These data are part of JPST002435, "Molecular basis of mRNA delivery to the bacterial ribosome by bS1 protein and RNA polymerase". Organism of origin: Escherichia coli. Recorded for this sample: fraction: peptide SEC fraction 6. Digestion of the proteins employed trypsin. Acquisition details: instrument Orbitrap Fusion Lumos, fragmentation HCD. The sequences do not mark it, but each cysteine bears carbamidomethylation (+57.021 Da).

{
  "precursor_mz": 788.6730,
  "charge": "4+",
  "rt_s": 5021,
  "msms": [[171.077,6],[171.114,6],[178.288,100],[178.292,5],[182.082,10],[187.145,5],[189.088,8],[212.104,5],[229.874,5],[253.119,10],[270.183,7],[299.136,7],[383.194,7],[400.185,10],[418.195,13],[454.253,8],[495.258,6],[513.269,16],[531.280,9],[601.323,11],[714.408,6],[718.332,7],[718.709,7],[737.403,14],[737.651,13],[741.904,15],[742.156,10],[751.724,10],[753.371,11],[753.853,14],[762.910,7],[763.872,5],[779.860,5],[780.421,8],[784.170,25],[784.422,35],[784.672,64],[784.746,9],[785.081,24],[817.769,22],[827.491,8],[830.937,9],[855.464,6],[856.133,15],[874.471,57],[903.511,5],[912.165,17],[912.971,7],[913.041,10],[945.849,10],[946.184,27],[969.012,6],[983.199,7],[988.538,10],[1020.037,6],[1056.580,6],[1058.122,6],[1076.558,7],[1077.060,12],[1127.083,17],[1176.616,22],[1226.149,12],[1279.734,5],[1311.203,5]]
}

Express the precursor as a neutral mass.
3150.663 Da [(m/z − 1.00728) × 4].

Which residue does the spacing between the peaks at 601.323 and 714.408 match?
Here the gap is 113.085, a match for leucine or isoleucine (L/I) with its residue mass of 113.084.

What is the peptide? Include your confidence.
1. STQTLGLVVTNTLYHGIYFSELLFHAAR - 99%

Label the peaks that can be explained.
mz,ion
171.077,b2-H2O+
171.114,internal LG
189.088,b2+
270.183,internal GLV
299.136,b3-H2O+
400.185,b4-H2O+
418.195,b4+
454.253,y4+
513.269,b5-H2O+
531.280,b5+
601.323,y5+
714.408,y6+
751.724,y19+++
784.170,precursor-H2O++++
784.422,precursor-NH3++++
784.672,precursor-NH3++++ isotope
784.746,y20+++
785.081,y20+++ isotope
817.769,y21+++
827.491,y7+
830.937,y14++
855.464,y22+++
874.471,y23+++
912.165,y24+++
945.849,y25+++
946.184,y25+++ isotope
969.012,y16++
988.538,y26+++
1076.558,y18++
1077.060,y18++ isotope
1127.083,y19++
1176.616,y20++
1226.149,y21++
1311.203,y23++